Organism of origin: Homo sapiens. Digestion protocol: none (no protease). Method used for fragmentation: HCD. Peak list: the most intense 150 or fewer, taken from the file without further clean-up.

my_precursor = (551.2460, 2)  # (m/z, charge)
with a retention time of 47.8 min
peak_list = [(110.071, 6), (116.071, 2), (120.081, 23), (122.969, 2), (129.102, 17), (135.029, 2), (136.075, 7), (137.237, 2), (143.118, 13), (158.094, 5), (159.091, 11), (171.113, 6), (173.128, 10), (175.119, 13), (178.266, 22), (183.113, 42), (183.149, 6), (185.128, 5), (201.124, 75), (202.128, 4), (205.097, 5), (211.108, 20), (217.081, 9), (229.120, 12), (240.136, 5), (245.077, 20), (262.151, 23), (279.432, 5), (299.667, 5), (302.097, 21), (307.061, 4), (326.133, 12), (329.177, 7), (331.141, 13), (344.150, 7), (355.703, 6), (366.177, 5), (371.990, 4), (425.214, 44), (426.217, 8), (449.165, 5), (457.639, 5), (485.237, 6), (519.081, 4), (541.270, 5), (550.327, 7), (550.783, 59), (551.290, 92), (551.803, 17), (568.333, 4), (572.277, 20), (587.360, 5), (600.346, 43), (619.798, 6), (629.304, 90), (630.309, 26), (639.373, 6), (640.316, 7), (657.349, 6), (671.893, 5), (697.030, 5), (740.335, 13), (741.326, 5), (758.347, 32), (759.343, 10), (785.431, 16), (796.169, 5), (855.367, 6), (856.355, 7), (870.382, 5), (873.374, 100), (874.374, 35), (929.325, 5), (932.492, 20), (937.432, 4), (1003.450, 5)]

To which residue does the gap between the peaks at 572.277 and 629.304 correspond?
Delta = 57.027; match: glycine (G) (residue mass 57.021).

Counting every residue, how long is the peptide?
9 residues.

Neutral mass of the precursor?
M = (m/z − 1.00728) × 2 = 1100.477 Da.

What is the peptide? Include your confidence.
EVDEGFYSR
Chance of being right: 99%

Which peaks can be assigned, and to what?
mz,ion
120.081,immonium F
136.075,immonium Y
158.094,y(1)-NH3
175.119,y(1)
201.124,a(2)
202.128,a(2) isotope
205.097,GF internal
211.108,b(2)-H2O
217.081,DE-CO internal
229.120,b(2)
245.077,DE internal
262.151,y(2)
302.097,DEG internal
326.133,b(3)-H2O
425.214,y(3)
426.217,y(3) isotope
449.165,DEGF internal
572.277,y(4)
629.304,y(5)
630.309,y(5) isotope
740.335,y(6)-H2O
741.326,y(6)-NH3
758.347,y(6)
855.367,y(7)-H2O
856.355,y(7)-NH3
873.374,y(7)
874.374,y(7) isotope

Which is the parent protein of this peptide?
Hyccin (HYCC1, Q9BYI3), residues 346 to 354.